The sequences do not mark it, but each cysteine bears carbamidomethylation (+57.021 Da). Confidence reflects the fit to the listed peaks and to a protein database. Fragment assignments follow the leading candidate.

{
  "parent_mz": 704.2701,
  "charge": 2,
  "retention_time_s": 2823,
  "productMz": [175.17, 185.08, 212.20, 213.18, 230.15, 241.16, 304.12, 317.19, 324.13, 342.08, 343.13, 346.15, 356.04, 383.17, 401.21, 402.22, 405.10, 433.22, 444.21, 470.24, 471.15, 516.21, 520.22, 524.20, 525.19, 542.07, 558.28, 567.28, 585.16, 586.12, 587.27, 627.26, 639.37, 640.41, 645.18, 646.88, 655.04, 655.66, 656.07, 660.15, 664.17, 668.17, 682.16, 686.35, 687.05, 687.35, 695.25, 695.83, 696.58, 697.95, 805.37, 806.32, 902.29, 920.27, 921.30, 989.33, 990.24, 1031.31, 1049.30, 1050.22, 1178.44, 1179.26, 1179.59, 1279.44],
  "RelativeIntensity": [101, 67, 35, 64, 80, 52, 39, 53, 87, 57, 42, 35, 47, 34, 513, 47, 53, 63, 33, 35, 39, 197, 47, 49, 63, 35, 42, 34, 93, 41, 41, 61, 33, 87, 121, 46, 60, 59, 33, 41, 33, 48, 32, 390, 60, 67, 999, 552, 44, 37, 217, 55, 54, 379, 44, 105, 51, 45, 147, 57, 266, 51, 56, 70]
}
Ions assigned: 175.17 y1+; 304.12 y2+; 401.21 y3+; 516.21 y4+; 645.18 y5+; 805.37 y6+; 920.27 y7+; 1049.30 y8+; 525.19 y8++; 1178.44 y9+; 1279.44 y10+; 640.41 y10++; 230.15 b2+; 383.17 y3-H2O+; 627.26 y5-H2O+; 902.29 y7-H2O+; 1031.31 y8-H2O+; 212.20 b2-H2O+; 213.18 b2-NH3+; 342.08 b3-NH3+; 470.24 b4-H2O+; 471.15 b4-NH3+; 585.16 b5-H2O+; 989.33 b8-H2O+; 695.25 precursor-H2O++; 402.22 y3+ isotope; 806.32 y6+ isotope; 921.30 y7+ isotope; 1050.22 y8+ isotope; 1179.26 y9+ isotope
Putative peptide: QTEEDCEDPER
Estimated confidence: near certain
Other possibilities: none found
Mods: only the fixed ones; Molecular formula: C53H82N16O27S; Mass error: +0.0 ppm; Intensity explained: 63%; Bond coverage: 10 of 10; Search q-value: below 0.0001; Protein match: Nuclear exosome regulator NRDE2 (Nrde2, Q80XC6); Location: 612-622; Species: Mus musculus; Neutral mass: 1406.526 Da

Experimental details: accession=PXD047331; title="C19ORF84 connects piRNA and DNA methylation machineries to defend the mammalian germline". Species of origin: Mus musculus. enzyme=trypsin. Spectra were recorded on Orbitrap Fusion Lumos using HCD fragmentation. Fragment tolerance: 0.5 m/z.